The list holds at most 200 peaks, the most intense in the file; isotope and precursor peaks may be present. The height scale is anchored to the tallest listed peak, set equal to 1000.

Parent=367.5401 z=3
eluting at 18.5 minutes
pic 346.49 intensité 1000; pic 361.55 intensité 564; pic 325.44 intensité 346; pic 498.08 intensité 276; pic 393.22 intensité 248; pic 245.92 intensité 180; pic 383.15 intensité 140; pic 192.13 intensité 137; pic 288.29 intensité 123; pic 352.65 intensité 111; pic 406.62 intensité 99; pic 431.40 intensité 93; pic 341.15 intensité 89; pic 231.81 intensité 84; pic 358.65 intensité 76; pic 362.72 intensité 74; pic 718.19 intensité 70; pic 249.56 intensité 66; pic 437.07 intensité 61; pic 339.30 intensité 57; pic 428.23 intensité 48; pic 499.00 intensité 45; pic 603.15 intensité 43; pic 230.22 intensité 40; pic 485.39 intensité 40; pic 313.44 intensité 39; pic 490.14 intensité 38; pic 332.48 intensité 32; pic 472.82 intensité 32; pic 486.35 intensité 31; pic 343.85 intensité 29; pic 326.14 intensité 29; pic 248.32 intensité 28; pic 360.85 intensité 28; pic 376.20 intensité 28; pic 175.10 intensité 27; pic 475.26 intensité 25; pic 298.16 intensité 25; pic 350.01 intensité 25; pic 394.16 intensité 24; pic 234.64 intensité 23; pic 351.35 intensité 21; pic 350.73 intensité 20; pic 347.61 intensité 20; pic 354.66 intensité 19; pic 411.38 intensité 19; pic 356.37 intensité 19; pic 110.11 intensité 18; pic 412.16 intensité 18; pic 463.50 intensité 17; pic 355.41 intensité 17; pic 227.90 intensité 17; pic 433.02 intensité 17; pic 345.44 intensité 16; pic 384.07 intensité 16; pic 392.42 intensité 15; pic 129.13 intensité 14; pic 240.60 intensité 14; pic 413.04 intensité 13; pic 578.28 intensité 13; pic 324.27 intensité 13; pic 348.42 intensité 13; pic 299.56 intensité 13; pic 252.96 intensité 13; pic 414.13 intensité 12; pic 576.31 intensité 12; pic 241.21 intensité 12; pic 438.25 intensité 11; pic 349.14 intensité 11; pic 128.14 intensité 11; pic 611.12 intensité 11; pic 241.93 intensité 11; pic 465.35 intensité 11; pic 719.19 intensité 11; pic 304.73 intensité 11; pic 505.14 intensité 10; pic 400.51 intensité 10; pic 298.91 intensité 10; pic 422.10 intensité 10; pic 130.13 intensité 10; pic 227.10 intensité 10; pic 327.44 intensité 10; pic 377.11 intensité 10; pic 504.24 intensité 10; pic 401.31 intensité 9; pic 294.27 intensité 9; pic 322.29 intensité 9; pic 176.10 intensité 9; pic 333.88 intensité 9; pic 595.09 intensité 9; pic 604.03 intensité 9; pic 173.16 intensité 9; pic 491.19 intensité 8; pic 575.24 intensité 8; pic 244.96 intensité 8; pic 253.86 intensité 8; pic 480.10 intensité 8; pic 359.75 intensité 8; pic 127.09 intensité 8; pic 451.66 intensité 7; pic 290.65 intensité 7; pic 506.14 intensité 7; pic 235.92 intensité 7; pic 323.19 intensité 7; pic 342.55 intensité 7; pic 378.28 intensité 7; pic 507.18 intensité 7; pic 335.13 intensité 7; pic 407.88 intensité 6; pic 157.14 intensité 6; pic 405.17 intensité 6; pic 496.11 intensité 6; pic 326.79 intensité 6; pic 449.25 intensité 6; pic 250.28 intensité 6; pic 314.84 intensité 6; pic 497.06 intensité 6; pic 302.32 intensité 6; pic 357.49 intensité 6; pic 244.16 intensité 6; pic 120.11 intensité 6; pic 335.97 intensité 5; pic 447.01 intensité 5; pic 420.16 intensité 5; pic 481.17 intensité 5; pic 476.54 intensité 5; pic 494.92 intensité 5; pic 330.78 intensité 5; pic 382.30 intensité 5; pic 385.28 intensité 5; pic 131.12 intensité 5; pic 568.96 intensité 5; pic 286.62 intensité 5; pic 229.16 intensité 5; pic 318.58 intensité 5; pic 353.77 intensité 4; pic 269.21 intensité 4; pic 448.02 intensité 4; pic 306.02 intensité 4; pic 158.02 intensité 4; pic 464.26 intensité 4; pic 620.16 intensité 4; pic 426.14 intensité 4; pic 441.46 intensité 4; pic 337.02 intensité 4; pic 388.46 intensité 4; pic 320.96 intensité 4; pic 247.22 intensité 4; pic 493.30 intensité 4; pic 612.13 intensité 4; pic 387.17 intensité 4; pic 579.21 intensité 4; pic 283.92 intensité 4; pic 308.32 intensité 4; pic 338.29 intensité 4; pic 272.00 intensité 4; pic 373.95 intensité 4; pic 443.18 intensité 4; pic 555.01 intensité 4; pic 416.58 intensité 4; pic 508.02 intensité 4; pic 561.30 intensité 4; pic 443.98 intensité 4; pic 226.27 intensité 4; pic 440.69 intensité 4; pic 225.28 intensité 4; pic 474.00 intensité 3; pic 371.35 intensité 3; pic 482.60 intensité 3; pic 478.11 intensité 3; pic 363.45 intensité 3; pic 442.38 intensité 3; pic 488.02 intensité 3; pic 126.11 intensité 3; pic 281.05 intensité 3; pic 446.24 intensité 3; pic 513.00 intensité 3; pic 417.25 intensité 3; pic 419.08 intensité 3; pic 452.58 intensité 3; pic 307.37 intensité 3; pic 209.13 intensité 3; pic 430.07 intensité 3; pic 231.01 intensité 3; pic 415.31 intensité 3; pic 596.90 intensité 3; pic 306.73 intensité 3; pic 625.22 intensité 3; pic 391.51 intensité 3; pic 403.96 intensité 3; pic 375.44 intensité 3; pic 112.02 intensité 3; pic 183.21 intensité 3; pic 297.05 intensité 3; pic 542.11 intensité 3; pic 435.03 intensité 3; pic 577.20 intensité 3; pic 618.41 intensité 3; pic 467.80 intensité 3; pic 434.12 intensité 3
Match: (+229.16)-YPIDHAR (98%)
Mods: a TMT 6/10/11-plex tag on the N-terminus | Calculated mass: 1099.5977 Da | Mass error: +0.7 ppm | Explained intensity: 34% | Bonds covered: 6 of 6 | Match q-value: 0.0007 | Protein match: Ribosome quality control complex subunit NEMF (Nemf, Q8CCP0) | Species: Mus musculus | Measured neutral mass: 1099.598 Da | Stretches of unproven order: none
Interpreted peaks: 361.55 is precursor-H2O^3; 498.08 is y4; 393.22 is b1; 245.92 is y2; 383.15 is y3; 192.13 is y3^2; 718.19 is b4; 249.56 is y4^2; 428.23 is b5^2; 499.00 is y4 M+1; 603.15 is b3; 490.14 is b2; 175.10 is y1; 394.16 is b1 M+1; 384.07 is y3 M+1; 719.19 is b4 M+1; 604.03 is b3 M+1; 491.19 is b2 M+1

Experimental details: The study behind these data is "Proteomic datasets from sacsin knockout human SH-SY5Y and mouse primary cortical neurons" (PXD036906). Taxonomy: Mus musculus. The protein sample was treated with trypsin for digestion. Fragmentation was carried out by CID. MS2 resolution: low (0.5 m/z tolerance).